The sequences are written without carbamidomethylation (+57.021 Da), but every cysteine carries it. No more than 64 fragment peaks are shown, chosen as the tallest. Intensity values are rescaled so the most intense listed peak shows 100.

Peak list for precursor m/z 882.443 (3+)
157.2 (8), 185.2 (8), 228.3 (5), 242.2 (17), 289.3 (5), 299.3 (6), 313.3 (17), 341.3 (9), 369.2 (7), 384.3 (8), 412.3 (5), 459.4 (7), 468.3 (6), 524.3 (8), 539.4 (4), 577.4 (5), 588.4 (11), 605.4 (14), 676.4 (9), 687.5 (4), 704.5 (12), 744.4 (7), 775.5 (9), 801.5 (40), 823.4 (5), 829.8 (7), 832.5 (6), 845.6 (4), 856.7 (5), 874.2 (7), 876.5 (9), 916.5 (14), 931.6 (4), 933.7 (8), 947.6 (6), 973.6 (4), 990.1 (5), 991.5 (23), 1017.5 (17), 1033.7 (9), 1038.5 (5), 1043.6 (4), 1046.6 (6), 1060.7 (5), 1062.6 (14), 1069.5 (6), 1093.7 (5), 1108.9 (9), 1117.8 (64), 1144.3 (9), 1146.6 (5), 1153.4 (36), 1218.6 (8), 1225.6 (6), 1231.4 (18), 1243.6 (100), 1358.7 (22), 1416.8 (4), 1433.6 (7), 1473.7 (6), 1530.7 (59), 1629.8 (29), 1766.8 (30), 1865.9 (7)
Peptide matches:
#1 ALGVAPASLVHVGDDPETDGGVEAVGGR (prob. 99%)
PTMs: none | Observed mass: 2644.307 Da | Order not fixed by the main ion series: A1-L2, P6-A7, A24-V25, G26-R28
Peak labels: 157.2 = a_2+; 185.2 = b_2+; 242.2 = b_3+; 289.3 = y_3+; 313.3 = a_4+; 341.3 = b_4+; 384.3 = a_5+; 412.3 = b_5+; 459.4 = y_5+; 588.4 = y_6+; 687.5 = y_7+; 744.4 = y_8+; 801.5 = y_9+; 856.7 = b_18-H2O++; 876.5 = parent-H2O+++; 916.5 = y_10+; 933.7 = y_19++; 990.1 = y_20++; 1017.5 = y_11+; 1033.7 = y_21++; 1117.8 = y_23++; 1144.3 = y_24-H2O++; 1146.6 = y_12+; 1153.4 = y_24++; 1225.6 = y_13-H2O+; 1231.4 = y_26++; 1243.6 = y_13+; 1358.7 = y_14+; 1473.7 = y_15+; 1530.7 = y_16+; 1629.8 = y_17+; 1766.8 = y_18+; 1865.9 = y_19+

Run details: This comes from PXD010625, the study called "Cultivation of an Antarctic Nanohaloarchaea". Recorded for this sample: run type: fraction series; organism: Candidatus Nanohaloarchaeum antarcticus with Halorubrum lacusprofundi (enrichment co-culture); material: cells (whole cell protein extract); extract: SDS-PAGE gel slice, in-gel trypsin digest; fraction: gel slice below 52 kDa. Peptides were produced with trypsin as the protease. The mass spectrometer used for acquisition was Orbitrap Fusion Lumos. Fragment tolerance: 0.5 m/z.